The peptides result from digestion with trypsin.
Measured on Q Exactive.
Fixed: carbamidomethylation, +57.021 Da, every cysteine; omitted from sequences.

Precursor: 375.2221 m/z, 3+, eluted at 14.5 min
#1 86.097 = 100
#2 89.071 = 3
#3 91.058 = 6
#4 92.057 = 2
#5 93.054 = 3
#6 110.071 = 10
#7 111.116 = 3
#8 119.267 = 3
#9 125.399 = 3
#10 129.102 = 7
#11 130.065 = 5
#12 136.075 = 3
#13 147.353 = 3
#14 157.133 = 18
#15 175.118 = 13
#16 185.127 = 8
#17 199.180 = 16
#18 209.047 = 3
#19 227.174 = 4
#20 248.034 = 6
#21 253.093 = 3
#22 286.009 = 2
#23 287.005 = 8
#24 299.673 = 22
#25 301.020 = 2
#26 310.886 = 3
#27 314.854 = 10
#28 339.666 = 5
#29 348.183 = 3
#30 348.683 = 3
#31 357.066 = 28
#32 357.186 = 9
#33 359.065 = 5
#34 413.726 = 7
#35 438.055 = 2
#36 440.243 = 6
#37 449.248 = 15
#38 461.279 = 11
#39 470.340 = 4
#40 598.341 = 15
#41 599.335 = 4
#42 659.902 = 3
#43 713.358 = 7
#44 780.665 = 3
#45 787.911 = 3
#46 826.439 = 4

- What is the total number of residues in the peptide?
  10 residues in total.

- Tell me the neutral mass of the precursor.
  First m/z − 1.00728, then × 3: 1122.644 Da.

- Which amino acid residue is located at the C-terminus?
  Arginine, symbol R.

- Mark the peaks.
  [(86.097, "imm. L/I"), (110.071, "imm. H"), (157.133, "internal LA-CO"), (175.118, "y1"), (185.127, "internal LA"), (199.180, "a2"), (227.174, "b2"), (253.093, "internal DH"), (299.673, "y5++"), (348.183, "y6-H2O++"), (357.186, "y6++"), (413.726, "y7++"), (440.243, "y8-H2O++"), (449.248, "y8++"), (461.279, "y4"), (598.341, "y5"), (713.358, "y6"), (826.439, "y7")]

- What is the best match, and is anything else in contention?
    ILALDHGTKR [secure, 99%]

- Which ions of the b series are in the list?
  b2.

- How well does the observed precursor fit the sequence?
  Taking 375.2243 as the calculated m/z, the error equals -5.7 ppm.